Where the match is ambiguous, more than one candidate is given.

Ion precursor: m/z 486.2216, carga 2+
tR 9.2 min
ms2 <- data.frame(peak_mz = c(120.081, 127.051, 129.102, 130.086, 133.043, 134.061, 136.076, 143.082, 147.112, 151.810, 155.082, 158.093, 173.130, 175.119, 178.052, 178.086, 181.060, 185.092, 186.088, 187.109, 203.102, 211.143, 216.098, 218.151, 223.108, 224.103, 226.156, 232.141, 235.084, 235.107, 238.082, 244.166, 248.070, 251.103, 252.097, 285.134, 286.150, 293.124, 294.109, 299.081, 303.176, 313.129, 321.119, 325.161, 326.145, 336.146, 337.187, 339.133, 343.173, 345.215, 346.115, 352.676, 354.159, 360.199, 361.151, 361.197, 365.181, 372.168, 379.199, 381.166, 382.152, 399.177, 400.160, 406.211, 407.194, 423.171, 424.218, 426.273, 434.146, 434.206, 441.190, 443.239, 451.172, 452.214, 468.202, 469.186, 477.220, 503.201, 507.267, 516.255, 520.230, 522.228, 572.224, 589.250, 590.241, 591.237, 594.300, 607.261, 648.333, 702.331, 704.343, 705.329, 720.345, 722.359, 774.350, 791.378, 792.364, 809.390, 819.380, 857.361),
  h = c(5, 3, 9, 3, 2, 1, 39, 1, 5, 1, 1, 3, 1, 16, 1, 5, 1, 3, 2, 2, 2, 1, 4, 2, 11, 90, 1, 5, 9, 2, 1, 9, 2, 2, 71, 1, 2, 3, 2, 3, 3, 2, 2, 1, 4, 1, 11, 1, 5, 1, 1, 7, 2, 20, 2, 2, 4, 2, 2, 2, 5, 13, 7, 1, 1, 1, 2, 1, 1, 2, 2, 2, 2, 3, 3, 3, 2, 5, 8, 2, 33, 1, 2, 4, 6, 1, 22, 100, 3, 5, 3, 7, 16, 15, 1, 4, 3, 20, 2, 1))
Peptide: N(-nh3)GPLSC(cam)GQR
Assignment confidence: 70%
Runners-up: something else (30%)
Assignments: y1 +R = 175.12, y2 +Q = 303.18, y3 +G = 360.20, y4 +C(cam) = 520.23, y5 +S = 607.26, y6 +L = 720.35, b3 +N(-nh3)GP = 252.10, b4 +L = 365.18, b5 +S = 452.21, y1-NH3 = 158.09, y2-NH3 = 286.15, y3-NH3 = 343.17, y4-NH3 = 503.20, y5-H2O = 589.25, y6-H2O = 702.33, b5-H2O = 434.21, a2 = 127.05, a3 = 224.10, a4 = 337.19, a5 = 424.22, precursor-H2O^2+ = 477.22, internal GP = 155.08, internal GQ = 186.09, internal PL = 211.14, internal SC(cam) = 248.07, internal C(cam)GQ = 346.12, internal LSC(cam) = 361.15, C(cam) immonium = 133.04

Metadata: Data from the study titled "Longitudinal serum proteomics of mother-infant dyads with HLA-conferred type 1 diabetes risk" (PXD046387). Derived from Homo sapiens. Serum diluted in 8 M urea, reduced (DTT), alkylated (IAA), trypsin digested, SepPak desalted; 500 ng on EASY-nLC 1200 with 40 cm C18 column, Q Exactive HF, data-dependent top-15 HCD. The sample: material: serum; clinical group: HLA-conferred type 1 diabetes risk; time: time of delivery. The enzyme used for digestion was trypsin. The spectra come from Q Exactive HF, and fragmentation was by HCD.